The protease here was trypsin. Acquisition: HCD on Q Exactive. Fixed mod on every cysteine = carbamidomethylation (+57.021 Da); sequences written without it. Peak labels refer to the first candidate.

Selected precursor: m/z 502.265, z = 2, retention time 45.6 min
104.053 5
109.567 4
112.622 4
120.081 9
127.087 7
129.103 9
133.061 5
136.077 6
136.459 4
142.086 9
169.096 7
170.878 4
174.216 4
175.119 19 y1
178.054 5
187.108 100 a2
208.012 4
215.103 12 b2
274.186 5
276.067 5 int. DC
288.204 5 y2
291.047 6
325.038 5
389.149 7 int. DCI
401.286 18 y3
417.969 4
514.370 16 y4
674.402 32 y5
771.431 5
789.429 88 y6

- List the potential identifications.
  DVDCIIIR
Confidence: almost certain, 99%

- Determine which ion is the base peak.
  What appears at m/z 187.108 is a2, namely the first 2 residues (DV), charge 1+, minus CO.

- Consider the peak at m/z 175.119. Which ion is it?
  Assignment for m/z 175.119: y1, i.e. the last residue (R), charge 1+.

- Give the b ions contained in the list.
  b2.